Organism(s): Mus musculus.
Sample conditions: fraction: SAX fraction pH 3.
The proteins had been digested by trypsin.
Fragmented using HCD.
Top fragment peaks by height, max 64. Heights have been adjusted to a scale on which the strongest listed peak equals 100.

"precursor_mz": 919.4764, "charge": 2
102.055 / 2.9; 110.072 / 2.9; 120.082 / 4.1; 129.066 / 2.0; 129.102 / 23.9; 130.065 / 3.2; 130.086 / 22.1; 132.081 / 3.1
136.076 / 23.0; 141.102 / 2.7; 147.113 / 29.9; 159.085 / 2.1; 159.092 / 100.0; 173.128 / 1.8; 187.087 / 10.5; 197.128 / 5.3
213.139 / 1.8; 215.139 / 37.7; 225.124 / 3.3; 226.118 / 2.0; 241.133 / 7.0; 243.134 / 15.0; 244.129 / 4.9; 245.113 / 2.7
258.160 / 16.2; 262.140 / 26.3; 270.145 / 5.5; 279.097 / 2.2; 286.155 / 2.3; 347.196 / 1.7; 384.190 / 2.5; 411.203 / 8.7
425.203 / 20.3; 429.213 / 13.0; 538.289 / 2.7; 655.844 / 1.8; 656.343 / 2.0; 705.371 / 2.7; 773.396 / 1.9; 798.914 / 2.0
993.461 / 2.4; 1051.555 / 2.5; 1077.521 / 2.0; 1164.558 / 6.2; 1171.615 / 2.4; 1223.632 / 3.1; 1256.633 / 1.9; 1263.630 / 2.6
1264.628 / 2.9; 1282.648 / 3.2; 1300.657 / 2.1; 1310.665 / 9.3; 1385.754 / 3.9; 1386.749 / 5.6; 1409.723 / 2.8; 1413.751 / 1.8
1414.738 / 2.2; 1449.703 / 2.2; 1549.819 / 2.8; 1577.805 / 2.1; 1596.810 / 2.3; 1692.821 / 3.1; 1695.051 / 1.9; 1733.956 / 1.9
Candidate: EIWVSTAARNATIYDK
ID confidence: 0.99
Share of listed intensity explained: 80%
Cleavages seen: 9 of 15
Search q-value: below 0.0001
Protein: Phospholipase D1 (Pld1, Q9Z280)
Location: 985-1000
Protein's organism: Mus musculus
Neutral mass: 1836.938 Da
Residues whose order the peaks leave open: E1-I2, T6-A7, A8-T12
Fragment ions: a1 (102.055); y1-H2O (129.102); y1-NH3 (130.086); imm(Y) (136.076); y1 (147.113); imm(W) (159.092); a2 (215.139); b2-H2O (225.124); b2 (243.134); y2-H2O (244.129); y2-NH3 (245.113); int WV-CO (258.160); y2 (262.140); int YD (279.097); int WV (286.155); b3-H2O (411.203); y3 (425.203); b3 (429.213); y4 (538.289); y12²⁺ (655.844); y12²⁺ 13C (656.343); y13²⁺ (705.371); y9 (1051.555); y11 (1223.632); b12-H2O (1282.648); b12 (1300.657); y12 (1310.665); a13 (1385.754); a13 13C (1386.749); y13 (1409.723); b13 (1413.751); y14-H2O (1577.805)